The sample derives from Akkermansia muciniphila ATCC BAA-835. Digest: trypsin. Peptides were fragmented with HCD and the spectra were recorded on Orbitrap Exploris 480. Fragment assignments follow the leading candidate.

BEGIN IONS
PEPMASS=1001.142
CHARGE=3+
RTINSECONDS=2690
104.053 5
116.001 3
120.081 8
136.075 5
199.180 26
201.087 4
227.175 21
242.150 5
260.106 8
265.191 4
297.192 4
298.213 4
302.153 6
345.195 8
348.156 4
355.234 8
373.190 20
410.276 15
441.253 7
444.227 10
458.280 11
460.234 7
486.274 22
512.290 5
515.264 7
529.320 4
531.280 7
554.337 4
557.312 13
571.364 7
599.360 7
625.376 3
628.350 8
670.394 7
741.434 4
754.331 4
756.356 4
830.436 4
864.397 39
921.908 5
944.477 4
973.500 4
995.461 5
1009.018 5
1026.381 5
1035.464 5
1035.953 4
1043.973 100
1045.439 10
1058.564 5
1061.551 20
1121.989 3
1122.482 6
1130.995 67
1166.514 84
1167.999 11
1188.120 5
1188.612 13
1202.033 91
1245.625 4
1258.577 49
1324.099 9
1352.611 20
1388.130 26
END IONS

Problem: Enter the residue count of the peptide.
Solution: Peptide length = 28 residues.

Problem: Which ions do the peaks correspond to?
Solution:
| m/z | ion |
|---|---|
| 1043.973 | y19++ |
| 1202.033 | y22++ |
| 1166.514 | y21++ |
| 1130.995 | y20++ |
| 1258.577 | y23++ |
| 864.397 | y16++ |
| 1388.130 | y26++ |
| 199.180 | a2 |
| 486.274 | b5 |
| 227.175 | b2 |
| 1061.551 | y10 |
| 373.190 | LAGM internal |
| 1352.611 | y25++ |
| 458.280 | a5 |
| 1324.099 | y24++ |
| 260.106 | AGM internal |
| 355.234 | b4 |
| 120.081 | imm F |
| 599.360 | b6 |
| 670.394 | b7 |
| 460.234 | y4 |
| 531.280 | y10++ |
| 571.364 | a6 |
| 302.153 | GML internal |
| 1122.482 | y20-NH3++ |
| 104.053 | imm M |
| 242.150 | LAG internal |
| 1035.464 | y19-NH3++ |
| 921.908 | y17++ |
| 741.434 | b8 |
| 756.356 | y14++ |
| 973.500 | y9-NH3 |
| 298.213 | b3 |
| 1121.989 | y20-H2O++ |

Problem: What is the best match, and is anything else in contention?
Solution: LLAGMLAAC[+71.0371]PFDSEMFGDASLSSRPMGR 90%

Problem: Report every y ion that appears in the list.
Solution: y4, y10, y14, y16, y17, y19, y20, y21, y22, y23, y24, y25 and y26.